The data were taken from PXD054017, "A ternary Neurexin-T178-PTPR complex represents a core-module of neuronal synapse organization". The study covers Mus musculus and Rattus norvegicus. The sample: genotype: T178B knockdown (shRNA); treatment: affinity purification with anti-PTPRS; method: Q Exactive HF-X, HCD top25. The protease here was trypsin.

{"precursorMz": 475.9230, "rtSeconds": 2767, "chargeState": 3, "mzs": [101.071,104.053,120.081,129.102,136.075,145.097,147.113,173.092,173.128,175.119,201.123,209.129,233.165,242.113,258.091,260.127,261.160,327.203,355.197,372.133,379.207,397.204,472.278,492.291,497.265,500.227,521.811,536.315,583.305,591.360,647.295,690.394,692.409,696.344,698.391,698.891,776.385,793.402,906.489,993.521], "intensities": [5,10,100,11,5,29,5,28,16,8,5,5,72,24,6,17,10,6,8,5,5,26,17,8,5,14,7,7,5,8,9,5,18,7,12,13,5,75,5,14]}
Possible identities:
* FITASLPC[+57.0215]NKFK, confident
Calculated monoisotopic mass: 1424.7486 Da
Precursor mass error: -1.0 ppm
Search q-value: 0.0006
Precursor neutral mass: 1424.747 Da
Residues whose order the peaks leave open: F1-I2, T3-A4, N9-F11
Explained peaks: {"147.113": "y1", "536.315": "y4", "696.344": "y5", "793.402": "y6", "397.204": "y6(2+)", "906.489": "y7", "993.521": "y8", "497.265": "y8(2+)", "583.305": "y10(2+)", "261.160": "b2", "129.102": "y1-H2O", "776.385": "y6-NH3", "233.165": "a2", "145.097": "internal-TA-CO", "173.092": "internal-TA", "173.128": "internal-SL-CO", "201.123": "internal-SL", "258.091": "internal-PC[+57.0215]", "372.133": "internal-PC[+57.0215]N", "500.227": "internal-PC[+57.0215]NK", "647.295": "internal-PC[+57.0215]NKF", "120.081": "imm. F"}